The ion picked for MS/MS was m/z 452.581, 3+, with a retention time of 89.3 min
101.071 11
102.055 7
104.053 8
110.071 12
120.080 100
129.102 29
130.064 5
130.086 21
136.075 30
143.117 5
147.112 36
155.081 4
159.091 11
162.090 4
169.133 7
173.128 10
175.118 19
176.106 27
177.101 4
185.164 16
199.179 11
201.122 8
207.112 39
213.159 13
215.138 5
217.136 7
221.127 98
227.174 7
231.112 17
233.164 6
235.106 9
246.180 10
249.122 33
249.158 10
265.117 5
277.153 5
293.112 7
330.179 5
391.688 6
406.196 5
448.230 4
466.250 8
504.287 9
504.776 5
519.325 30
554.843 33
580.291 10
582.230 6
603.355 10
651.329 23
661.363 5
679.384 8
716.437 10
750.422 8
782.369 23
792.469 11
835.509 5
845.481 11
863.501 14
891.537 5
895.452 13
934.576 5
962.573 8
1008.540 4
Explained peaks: 175.118 -> y1 +R, 466.250 -> y4 +GPH, 580.291 -> y5 +N, 651.329 -> y6 +A, 782.369 -> y7 +M, 391.688 -> y7^2+, 895.452 -> y8 +L, 448.230 -> y8^2+, 1008.540 -> y9 +L, 504.776 -> y9^2+, 249.122 -> b2 +FT, 231.112 -> b2-18, 330.179 -> b3-18, 221.127 -> a2, 155.081 -> internal-GP, 173.128 -> internal-TV-28, 185.164 -> internal-VL-28, 199.179 -> internal-LL-28, 201.122 -> internal-TV, 213.159 -> internal-VL, 227.174 -> internal-LL, 104.053 -> immonium M, 110.071 -> immonium H, 120.080 -> immonium F
Sequence: FTVLLMANGPHR [high, 99%]
PTMs: none | Monoisotopic mass: 1354.7180 Da | Bond coverage: 8 of 11 | Organism: Sparus aurata | Stretches of unproven order: F1-T2, G9-H11

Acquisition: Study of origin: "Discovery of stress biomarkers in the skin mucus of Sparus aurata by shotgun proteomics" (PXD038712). Sampled organism(s): Sparus aurata. Conditions of this sample: material: skin mucus; treatment: hypoxia. The peptides come from proteins digested with trypsin. MS instrument: Q Exactive.